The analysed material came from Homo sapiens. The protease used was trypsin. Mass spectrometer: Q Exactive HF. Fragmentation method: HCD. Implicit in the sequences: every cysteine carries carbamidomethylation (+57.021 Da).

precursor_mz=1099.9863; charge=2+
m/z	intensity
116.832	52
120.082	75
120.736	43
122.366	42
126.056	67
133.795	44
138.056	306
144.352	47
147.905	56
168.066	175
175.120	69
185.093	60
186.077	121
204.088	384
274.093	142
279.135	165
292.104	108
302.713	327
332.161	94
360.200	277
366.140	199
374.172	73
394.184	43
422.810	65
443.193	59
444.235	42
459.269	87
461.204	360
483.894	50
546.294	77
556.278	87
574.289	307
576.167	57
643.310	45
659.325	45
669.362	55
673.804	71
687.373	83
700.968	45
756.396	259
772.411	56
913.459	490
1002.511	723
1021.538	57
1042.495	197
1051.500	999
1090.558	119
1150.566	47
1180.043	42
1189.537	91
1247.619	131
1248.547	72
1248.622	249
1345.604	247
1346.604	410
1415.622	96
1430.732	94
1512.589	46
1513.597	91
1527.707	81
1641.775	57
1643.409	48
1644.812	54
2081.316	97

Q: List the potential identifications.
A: SPFEIIS[+79.9663]PPAS[+79.9663]PPEMVGQR
Est. probability: 0.99

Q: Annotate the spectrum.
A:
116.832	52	none
120.082	75	imm(F)
120.736	43	none
122.366	42	none
126.056	67	none
133.795	44	none
138.056	306	none
144.352	47	none
147.905	56	none
168.066	175	none
175.120	69	y1
185.093	60	b2
186.077	121	none
204.088	384	none
274.093	142	none
279.135	165	none
292.104	108	none
302.713	327	none
332.161	94	b3
360.200	277	y3
366.140	199	none
374.172	73	int(PFE)
394.184	43	none
422.810	65	none
443.193	59	b4-H2O
444.235	42	none
459.269	87	y4
461.204	360	b4
483.894	50	none
546.294	77	a5
556.278	87	b5-H2O
574.289	307	b5
576.167	57	none
643.310	45	none
659.325	45	none
669.362	55	b6-H2O
673.804	71	none
687.373	83	b6
700.968	45	none
756.396	259	b7-H3PO4
772.411	56	none
913.459	490	y8
1002.511	723	none
1021.538	57	b10-H3PO4
1042.495	197	none
1051.500	999	none
1090.558	119	none
1150.566	47	y11-H3PO4
1180.043	42	none
1189.537	91	none
1247.619	131	y12-H3PO4
1248.547	72	y11
1248.622	249	none
1345.604	247	y12
1346.604	410	none
1415.622	96	none
1430.732	94	none
1512.589	46	y13
1513.597	91	none
1527.707	81	y14-H3PO4
1641.775	57	none
1643.409	48	none
1644.812	54	none
2081.316	97	none